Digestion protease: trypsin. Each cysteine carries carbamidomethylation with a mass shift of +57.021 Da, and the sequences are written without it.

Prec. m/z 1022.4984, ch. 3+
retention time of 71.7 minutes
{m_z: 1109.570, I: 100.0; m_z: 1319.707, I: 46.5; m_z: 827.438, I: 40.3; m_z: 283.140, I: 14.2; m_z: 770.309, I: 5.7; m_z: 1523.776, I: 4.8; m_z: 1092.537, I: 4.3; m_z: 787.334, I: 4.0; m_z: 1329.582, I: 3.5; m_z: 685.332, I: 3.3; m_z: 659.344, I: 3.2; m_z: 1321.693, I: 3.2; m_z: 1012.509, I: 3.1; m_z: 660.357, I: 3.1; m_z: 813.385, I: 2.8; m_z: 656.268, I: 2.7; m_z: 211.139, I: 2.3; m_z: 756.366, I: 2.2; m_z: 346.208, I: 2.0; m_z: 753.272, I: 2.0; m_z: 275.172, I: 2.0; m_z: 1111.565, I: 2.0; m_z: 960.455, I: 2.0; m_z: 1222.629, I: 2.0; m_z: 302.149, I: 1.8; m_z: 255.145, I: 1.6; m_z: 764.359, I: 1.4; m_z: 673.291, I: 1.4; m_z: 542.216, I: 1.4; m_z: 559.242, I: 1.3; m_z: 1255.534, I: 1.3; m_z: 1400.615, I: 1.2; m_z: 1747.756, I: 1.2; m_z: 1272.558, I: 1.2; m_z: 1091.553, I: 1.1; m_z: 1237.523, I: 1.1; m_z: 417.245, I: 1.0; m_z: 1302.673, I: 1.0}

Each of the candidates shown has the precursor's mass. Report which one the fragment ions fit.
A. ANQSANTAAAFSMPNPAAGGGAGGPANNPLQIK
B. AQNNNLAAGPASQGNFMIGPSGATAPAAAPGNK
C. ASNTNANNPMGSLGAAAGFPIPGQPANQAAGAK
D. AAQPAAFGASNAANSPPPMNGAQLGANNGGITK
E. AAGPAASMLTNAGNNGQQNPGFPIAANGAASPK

Answer: C (ASNTNANNPMGSLGAAAGFPIPGQPANQAAGAK). Looking at matched b and y ions, we get 0 for A, 0 for B, 17 for C, 0 for D and 0 for E.

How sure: 99%
Marked peaks: y(12) (1109.570), y(14) (1319.707), y(9) (827.438), int(PGQ) (283.140), b(8)-17 (770.309), y(16) (1523.776), y(12)-17 (1092.537), b(8) (787.334), b(14) (1329.582), y(7) (659.344), y(11) (1012.509), y(14)^2+ (660.357), b(7)-17 (656.268), y(4) (346.208), y(3) (275.172), int(GFP) (302.149), b(7) (673.291), b(6)-17 (542.216), b(6) (559.242), b(13)-17 (1255.534), b(15) (1400.615), b(13) (1272.558), y(24)^2+ (1091.553), y(5) (417.245), y(14)-17 (1302.673)